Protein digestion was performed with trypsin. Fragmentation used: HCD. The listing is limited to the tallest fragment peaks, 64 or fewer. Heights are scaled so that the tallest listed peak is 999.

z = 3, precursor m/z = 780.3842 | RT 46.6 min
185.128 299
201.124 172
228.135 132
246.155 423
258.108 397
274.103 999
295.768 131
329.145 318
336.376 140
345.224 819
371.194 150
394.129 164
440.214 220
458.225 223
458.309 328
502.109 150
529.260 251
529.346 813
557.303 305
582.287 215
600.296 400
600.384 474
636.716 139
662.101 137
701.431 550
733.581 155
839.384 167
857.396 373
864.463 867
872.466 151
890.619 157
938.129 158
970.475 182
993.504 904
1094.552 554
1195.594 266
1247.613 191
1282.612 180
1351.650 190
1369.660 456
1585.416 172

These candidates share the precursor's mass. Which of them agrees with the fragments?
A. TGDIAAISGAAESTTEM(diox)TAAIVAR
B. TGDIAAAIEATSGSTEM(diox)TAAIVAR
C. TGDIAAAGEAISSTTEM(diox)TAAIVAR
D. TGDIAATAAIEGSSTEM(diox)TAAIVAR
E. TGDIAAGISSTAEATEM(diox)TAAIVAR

(C)
How many b and y ions match? 14 for A, 13 for B, 17 for C, 12 for D and 12 for E.

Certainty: probable
Ions assigned:
  185.128 int. IA
  201.124 int. IS
  246.155 y2
  258.108 int. AGE
  274.103 b3
  329.145 int. AAGE
  345.224 y3
  371.194 int. DIAA
  394.129 int. TEM(diox)
  440.214 b5-H2O
  458.225 b5
  458.309 y4
  529.260 b6
  529.346 y5
  582.287 b7-H2O
  600.296 b7
  600.384 y6
  701.431 y7
  839.384 b10-H2O
  857.396 b10
  864.463 y8
  970.475 b11
  993.504 y9
  1094.552 y10
  1195.594 y11
  1351.650 y13-H2O
  1369.660 y13